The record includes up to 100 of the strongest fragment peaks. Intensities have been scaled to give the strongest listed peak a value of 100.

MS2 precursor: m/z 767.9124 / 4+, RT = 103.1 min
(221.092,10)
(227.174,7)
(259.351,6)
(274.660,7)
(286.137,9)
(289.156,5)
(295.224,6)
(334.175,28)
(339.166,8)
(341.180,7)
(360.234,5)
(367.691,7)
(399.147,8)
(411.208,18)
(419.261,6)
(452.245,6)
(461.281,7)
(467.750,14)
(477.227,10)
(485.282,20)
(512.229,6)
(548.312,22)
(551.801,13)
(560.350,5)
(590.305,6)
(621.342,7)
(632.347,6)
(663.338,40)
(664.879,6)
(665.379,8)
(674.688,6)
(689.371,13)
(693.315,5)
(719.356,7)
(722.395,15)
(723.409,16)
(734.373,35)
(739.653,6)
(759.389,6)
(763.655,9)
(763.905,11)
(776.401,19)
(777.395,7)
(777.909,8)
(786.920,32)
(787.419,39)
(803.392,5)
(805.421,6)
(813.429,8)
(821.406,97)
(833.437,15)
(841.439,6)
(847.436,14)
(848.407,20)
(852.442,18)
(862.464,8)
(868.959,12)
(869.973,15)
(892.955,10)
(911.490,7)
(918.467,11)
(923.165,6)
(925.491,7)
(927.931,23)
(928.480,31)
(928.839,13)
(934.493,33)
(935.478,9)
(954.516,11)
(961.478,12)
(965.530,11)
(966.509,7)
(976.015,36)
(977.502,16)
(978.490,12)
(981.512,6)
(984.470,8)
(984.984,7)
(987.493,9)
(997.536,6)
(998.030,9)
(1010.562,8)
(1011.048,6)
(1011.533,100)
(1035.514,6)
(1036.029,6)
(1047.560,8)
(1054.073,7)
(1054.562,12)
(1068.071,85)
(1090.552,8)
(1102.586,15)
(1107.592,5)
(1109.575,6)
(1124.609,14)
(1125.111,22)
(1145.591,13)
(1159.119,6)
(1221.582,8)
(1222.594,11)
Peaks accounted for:
477.227  y5
590.305  y6 +L
719.356  y7 +E
848.407  y8 +E
961.478  y9 +I
722.395  y13^2+
841.439  b7
954.516  b8 +L
763.905  b13^2+
813.429  b14^2+ +V
869.973  b15^2+ +L
1054.562  b18^2+ +LQQ
1102.586  b19-NH3^2+
763.655  precursor-NH3^4+
Suggested sequence: NEEKIQVLTDKIDVLLQQIEELGSEGK (90%)
PTMs: none
Calculated monoisotopic mass: 3067.6289 Da
Precursor mass error: -2.7 ppm
Matched intensity: 11%
Cleavages seen: 10 of 26
From protein: Luc7-like protein 3 (LUC7L3, O95232)
Protein positions: 125-151
Neutral mass: 3067.620 Da

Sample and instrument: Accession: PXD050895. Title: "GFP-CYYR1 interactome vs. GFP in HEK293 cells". In terms of species, the sample is from Homo sapiens. Sample conditions: strain: HEK293; material: cell lysate; extract: GFP-Trap affinity pull-down. For digestion, trypsin was used. Recorded with HCD fragmentation (instrument: Q Exactive HF-X).